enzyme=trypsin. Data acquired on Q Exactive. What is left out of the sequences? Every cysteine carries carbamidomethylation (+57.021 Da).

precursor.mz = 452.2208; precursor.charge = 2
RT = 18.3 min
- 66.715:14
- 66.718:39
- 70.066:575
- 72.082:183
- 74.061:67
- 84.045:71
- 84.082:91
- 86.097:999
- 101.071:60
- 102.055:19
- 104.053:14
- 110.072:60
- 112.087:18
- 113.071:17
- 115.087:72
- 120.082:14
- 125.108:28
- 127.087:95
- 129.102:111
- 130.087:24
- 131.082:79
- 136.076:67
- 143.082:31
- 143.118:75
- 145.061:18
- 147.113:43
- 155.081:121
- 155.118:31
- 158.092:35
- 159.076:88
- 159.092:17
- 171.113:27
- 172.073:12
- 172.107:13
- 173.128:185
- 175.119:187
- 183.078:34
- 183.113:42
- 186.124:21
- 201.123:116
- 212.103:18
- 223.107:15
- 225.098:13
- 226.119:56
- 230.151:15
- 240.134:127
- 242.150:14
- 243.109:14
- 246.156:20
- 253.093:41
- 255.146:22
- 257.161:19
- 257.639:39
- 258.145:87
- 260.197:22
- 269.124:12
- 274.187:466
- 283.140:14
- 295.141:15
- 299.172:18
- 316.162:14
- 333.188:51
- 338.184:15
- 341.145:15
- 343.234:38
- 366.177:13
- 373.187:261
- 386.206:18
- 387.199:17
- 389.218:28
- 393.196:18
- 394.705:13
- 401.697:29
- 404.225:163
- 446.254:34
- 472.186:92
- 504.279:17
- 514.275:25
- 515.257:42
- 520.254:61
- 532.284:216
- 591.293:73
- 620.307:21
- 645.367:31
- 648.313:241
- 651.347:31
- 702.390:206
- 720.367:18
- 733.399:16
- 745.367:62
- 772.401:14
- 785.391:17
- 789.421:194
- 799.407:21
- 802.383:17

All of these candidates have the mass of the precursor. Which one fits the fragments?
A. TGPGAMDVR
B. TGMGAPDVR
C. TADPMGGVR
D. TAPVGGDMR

TGPGAMDVR (A).

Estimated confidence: 99%
Peak identities:
70.066: P immonium
72.082: V immonium
74.061: a1
104.053: M immonium
112.087: R-17 immonium
131.082: a2
158.092: y1-17
159.076: b2
175.119: y1
212.103: internal-GPG
226.119: internal-PGA
257.161: y2-17
274.187: y2
283.140: internal-GPGA
295.141: b4-18
366.177: b5-18
373.187: y7^2+
389.218: y3
401.697: y8^2+
472.186: internal-PGAMD
520.254: y4
591.293: y5
648.313: y6
745.367: y7
802.383: y8
Apparently also in the isolation window: LSGLQASAR (2+, m/z 451.76): b2 201.123, y2 246.156, b3 258.145, y3 333.188, y4 404.225, y5 532.284, y6 645.367, y7 702.390, y8 789.421